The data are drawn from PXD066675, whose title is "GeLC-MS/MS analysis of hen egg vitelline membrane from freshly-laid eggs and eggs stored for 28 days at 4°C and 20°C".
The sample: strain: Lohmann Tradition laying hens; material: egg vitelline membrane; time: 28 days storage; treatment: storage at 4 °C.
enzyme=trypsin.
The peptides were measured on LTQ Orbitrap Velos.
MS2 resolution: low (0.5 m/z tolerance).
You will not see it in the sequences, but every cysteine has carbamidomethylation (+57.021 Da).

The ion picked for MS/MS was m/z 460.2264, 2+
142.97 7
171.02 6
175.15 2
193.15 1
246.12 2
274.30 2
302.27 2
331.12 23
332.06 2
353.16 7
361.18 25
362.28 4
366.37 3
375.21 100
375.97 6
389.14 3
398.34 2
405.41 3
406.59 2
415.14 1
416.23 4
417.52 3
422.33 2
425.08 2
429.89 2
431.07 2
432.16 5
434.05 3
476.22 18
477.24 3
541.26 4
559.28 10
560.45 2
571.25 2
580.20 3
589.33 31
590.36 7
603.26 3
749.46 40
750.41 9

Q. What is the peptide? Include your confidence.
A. GICIDWR
ID confidence: confident, 99%
Lower-ranked matches: n/a

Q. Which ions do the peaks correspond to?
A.
375.21  y_5²⁺
749.46  y_5
589.33  y_4
361.18  y_2
331.12  b_3
476.22  y_3
559.28  b_5
750.41  y_5+i
590.36  y_4+i
171.02  b_2
416.23  a_4
541.26  b_5-H2O
362.28  y_2+i
477.24  y_3+i
560.45  b_5+i
175.15  y_1
571.25  y_4-H2O

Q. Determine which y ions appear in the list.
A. y1, y2, y3, y4 and y5.